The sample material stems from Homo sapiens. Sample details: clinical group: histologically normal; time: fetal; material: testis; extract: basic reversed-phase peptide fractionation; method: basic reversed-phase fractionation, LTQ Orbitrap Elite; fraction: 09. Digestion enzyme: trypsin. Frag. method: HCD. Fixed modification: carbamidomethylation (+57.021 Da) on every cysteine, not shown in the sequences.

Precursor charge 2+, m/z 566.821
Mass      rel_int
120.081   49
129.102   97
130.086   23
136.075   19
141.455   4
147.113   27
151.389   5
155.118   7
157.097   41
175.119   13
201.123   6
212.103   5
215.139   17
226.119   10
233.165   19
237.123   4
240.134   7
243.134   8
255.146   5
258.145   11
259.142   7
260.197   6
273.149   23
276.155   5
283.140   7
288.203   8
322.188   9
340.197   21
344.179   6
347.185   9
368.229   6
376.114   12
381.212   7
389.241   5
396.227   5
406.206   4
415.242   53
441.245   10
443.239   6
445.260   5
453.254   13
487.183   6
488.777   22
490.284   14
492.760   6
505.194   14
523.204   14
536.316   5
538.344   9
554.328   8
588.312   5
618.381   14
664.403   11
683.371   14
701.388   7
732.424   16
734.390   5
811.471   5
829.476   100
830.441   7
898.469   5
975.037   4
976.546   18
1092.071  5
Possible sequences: {"[Carbamyl]-IFPNKTLEK": "almost certain, 99%"}
Matched intensity: 64%
Bonds covered: 8 of 8
Protein: Steroid 17-alpha-hydroxylase/17,20 lyase (CYP17A1, P05093)
Residues: 223-231
Neutral mass: 1131.627 Da
Ion assignments: 120.081 immonium F, 129.102 a1+, 130.086 y1-NH3+, 147.113 y1+, 157.097 b1+, 212.103 PN internal, 215.139 TL internal, 243.134 LE internal, 258.145 y2-H2O+, 276.155 y2+, 340.197 PNK internal, 344.179 TLE internal, 389.241 y3+, 415.242 y7++, 441.245 PNKT internal, 488.777 y8++, 490.284 y4+, 554.328 PNKTL internal, 618.381 y5+, 683.371 PNKTLE internal, 732.424 y6+, 811.471 y7-H2O+, 829.476 y7+, 976.546 y8+